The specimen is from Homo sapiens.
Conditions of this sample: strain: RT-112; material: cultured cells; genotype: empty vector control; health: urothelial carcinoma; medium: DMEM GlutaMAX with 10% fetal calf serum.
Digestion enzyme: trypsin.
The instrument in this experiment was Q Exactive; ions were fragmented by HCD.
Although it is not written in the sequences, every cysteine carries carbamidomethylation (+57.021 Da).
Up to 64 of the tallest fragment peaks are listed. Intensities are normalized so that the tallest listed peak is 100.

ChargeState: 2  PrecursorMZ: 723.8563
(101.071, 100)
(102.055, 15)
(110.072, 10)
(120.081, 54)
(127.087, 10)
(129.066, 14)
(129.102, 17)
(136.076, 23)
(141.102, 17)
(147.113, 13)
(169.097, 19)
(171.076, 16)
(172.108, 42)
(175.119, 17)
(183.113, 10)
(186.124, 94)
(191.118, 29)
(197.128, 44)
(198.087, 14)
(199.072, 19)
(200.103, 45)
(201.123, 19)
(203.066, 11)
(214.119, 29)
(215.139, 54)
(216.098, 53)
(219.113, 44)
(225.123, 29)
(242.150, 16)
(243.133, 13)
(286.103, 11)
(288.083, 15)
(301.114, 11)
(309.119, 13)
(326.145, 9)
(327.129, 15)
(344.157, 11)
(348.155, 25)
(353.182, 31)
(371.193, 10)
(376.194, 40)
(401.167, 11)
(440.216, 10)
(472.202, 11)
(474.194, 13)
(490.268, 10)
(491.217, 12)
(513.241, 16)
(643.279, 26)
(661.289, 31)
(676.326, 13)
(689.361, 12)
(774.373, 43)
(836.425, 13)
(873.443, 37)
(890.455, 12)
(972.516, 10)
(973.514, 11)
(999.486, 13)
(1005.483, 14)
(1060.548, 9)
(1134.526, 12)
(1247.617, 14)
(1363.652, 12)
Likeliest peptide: FAEVYFAQSQQK isolated at M+1 (confidence 0.80); else something else (confidence 0.20)
Assigned peaks:
- imm(Q), 101.07
- imm(F), 120.08
- b2, 219.11
- a2, 191.12
- b3, 348.16
- imm(Y), 136.08
- y1-18, 129.10
- imm(E), 102.06
- y8, 999.49
- y1, 147.11
- y7, 836.43
- y6, 689.36